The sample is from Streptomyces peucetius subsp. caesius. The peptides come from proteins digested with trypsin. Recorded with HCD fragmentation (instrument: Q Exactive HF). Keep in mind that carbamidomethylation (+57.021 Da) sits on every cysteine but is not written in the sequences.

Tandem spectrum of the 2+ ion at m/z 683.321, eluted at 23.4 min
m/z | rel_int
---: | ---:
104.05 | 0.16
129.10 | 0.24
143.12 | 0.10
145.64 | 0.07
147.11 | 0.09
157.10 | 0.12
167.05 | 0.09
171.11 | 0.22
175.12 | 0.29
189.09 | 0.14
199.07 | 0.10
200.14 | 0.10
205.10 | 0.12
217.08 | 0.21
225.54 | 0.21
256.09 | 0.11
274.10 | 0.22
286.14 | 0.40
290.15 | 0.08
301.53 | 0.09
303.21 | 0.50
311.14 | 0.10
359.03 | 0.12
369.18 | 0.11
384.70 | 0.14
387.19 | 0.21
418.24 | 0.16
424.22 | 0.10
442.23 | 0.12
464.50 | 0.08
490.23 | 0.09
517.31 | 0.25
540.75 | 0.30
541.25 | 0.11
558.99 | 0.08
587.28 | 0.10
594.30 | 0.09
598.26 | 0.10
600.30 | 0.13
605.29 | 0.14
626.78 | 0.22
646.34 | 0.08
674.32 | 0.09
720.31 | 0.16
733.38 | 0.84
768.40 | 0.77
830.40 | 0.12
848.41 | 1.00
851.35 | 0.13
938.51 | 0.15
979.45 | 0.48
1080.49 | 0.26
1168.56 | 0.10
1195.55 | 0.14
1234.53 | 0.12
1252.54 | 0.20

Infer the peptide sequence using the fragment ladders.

The precursor has m/z 683.321 and charge 2+, which gives a neutral mass of 1364.627 Da.

y series, read from the C-terminus, starting from water plus a proton (19.018):
y1 147.11: +128.09 = K
y2 303.21: +156.10 = R
y3 418.24: +115.03 = D
y4 517.31: +99.07 = V
y5 646.34: +129.03 = E
y6 733.38: +87.04 = S
y7 848.41: +115.03 = D
y8 979.45: +131.04 = M
y9 1080.49: +101.04 = T
y11 1252.54: +172.05 = a mass that would fit D + G
How far from the last y ion to MH+? 113.09 = L/I

b ions in order from the N-terminus, measured from a proton (1.007):
b2 171.11: +170.10 = a mass that would fit A + V, or G + L/I
b3 286.14: +115.03 = D
b4 387.19: +101.05 = T

Between the cleavages of b 171.11 and y 1252.54, by the precursor mass: 57.01 = G

The peptide LGDTMDSEVDRK is the match, with a theoretical mass of 1364.624 Da. These steps cannot tell L from I.

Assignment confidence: 99%
Fragment annotation:
147.11,y1
303.21,y2
418.24,y3
517.31,y4
646.34,y5
733.38,y6
848.41,y7
979.45,y8
490.23,y8(2+)
1080.49,y9
540.75,y9(2+)
1195.55,y10
598.26,y10(2+)
1252.54,y11
626.78,y11(2+)
171.11,b2
286.14,b3
387.19,b4
129.10,y1-H2O
830.40,y7-H2O
1234.53,y11-H2O
369.18,b4-H2O
143.12,a2
674.32,precursor-H2O(2+)
189.09,int. DT-CO
199.07,int. DT-H2O
217.08,int. DT
256.09,int. GDT-H2O
274.10,int. GDT
104.05,imm. M